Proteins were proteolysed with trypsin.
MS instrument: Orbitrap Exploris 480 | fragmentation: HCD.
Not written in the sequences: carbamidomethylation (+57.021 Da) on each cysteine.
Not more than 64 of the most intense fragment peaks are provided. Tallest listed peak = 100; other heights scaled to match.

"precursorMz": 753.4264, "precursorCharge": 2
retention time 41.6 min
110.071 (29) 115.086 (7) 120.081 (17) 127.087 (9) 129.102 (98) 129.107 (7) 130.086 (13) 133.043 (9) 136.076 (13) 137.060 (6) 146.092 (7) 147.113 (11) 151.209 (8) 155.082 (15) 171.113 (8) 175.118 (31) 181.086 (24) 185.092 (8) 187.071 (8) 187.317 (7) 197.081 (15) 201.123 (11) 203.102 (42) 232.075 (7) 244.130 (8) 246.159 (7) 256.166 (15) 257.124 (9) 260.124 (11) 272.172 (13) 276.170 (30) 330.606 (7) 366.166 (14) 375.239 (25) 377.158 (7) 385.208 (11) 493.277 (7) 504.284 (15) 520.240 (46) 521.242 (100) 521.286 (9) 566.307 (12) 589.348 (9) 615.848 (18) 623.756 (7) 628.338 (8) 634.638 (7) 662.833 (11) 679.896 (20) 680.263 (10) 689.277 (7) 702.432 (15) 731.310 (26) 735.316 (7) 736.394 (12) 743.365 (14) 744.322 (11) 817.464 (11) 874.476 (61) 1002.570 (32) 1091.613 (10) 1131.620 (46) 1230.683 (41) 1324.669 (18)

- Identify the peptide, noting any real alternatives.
  FKVEKGDIFAVPR
Match confidence: confident, 99%

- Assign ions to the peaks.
  F immonium = 120.081, y1 = 175.118, y2 = 272.172, b2 = 276.170, b3 = 375.239, y9-NH3++ = 493.277, b4 = 504.284, y10++ = 566.307, y5 = 589.348, y11++ = 615.848, y12++ = 679.896, y6 = 702.432, y7 = 817.464, y8 = 874.476, y9 = 1002.570, y10 = 1131.620, y11 = 1230.683